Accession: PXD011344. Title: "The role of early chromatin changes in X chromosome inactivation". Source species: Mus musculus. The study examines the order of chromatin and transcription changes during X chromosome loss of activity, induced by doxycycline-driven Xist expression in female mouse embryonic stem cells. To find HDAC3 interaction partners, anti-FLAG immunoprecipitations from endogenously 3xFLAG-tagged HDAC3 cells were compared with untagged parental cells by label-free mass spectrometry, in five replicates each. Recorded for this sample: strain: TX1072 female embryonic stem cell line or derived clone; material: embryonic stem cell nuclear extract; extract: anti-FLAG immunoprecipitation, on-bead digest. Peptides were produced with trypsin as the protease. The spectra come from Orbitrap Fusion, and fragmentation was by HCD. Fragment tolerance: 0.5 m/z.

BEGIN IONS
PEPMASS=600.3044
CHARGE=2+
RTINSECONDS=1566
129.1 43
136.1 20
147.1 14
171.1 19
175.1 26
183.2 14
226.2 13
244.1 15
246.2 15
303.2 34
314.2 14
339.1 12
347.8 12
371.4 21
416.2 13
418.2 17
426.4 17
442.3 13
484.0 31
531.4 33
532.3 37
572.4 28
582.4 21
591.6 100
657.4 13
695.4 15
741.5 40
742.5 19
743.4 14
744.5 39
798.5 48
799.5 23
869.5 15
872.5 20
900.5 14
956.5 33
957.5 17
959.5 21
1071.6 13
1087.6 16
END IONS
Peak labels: {"y1 +R": 175.1, "y2 +A": 246.2, "y3 +G": 303.2, "y4 +D": 418.2, "y5 +L": 531.4, "y7 +PI": 741.5, "y7²⁺": 371.4, "y8 +G": 798.5, "y9 +A": 869.5, "y10 +S": 956.5, "y11 +D": 1071.6, "b2 +QD": 244.1, "y9-H2O²⁺": 426.4, "b2-H2O": 226.2, "b3-NH3": 314.2, "b5-NH3": 442.3, "prec-H2O²⁺": 591.6, "y7 iso1": 742.5, "y8 iso1": 799.5, "y10 iso1": 957.5}
Best candidate: QDSAGPILDGAR (99%)
Formula: C49H82N16O19
Precursor error: +0.0 ppm
Matched intensity: 56%
Cleavages seen: 10 of 11
Organism: Mus musculus
Measured neutral mass: 1198.594 Da
Order not shown by the fragments: P6-I7